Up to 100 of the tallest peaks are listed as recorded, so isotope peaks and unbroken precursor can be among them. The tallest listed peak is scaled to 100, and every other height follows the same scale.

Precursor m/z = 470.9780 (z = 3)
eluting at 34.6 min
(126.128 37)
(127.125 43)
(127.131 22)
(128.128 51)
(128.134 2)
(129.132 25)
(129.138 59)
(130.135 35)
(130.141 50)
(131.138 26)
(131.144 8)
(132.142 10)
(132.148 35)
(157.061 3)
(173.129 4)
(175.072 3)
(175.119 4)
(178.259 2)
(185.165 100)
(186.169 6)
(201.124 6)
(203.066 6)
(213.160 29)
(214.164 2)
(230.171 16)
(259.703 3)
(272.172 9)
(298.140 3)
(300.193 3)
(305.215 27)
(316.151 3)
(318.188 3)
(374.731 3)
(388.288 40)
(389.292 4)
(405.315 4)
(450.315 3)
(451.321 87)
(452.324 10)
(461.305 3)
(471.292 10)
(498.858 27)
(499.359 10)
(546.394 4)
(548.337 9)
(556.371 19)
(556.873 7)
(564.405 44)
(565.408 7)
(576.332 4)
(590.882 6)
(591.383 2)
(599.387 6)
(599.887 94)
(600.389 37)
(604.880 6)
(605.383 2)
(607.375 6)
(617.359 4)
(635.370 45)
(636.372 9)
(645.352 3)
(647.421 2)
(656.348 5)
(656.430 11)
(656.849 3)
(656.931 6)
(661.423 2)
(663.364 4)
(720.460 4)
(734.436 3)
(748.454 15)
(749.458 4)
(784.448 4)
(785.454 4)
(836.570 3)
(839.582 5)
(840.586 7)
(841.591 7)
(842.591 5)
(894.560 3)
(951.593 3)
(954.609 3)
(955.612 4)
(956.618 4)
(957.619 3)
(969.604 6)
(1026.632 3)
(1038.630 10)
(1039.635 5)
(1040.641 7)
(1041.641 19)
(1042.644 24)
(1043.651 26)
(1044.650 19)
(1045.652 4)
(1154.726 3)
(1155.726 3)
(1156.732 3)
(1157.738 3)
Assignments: y1 +K[TMTpro] 451.321; y2 +L 564.405; y3++ +K[TMTpro] 498.858; y4++ +D 556.371; y5++ +S 599.887; y6++ +L 656.430; b2 +VL 213.160; b3 +S 300.193; y2-H2O 546.394; y5-H2O++ 590.882; y6-H2O++ 647.421; a2 185.165; int. LS-CO 173.129; int. SD-CO 175.072; int. LS 201.124; int. SD 203.066; int. LSD-H2O 298.140; int. LSD 316.151; int. DK[TMTpro] 548.337; int. SDK[TMTpro]-H2O 617.359; int. SDK[TMTpro] 635.370; int. DK[TMTpro]L 661.423; int. LSDK[TMTpro] 748.454; intact tag 305.215; tag reporter 126.128; tag reporter 127.125; tag reporter 127.131; tag reporter 128.128; tag reporter 128.134; tag reporter 129.132; tag reporter 129.138; tag reporter 130.135; tag reporter 130.141; tag reporter 131.138; tag reporter 131.144; tag reporter 132.142; tag reporter 132.148; a2 iso1 186.169; b2 iso1 214.164; y1 iso1 452.324; y3++ iso1 499.359; y4++ iso1 556.873; y2 iso1 565.408; y5-H2O++ iso1 591.383; y5++ iso1 600.389; int. SDK[TMTpro] iso1 636.372; y6++ iso1 656.931; int. LSDK[TMTpro] iso1 749.458
Peptide call: VLSDK[TMTpro]LK[TMTpro] (99%)
Modifications: a TMTpro tag on K5 and a TMTpro tag on K7
Molecular formula: C52[13C]14H117N11[15N]4O17
Calculated mass: 1409.9103 Da
Backbone bonds with an ion: 6 of 6
From protein: Tropomyosin alpha-1 chain (Tpm1, P58771)
Residues: 227-233
Taxon: Mus musculus
Neutral mass: 1409.912 Da

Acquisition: The biological source of the sample is Mus musculus. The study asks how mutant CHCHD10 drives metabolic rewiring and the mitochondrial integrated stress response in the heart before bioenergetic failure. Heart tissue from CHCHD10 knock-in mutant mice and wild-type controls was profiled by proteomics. Sample conditions: material: heart. Peptides were generated by digestion with trypsin. Spectra from Orbitrap Fusion Lumos, fragmentation method HCD.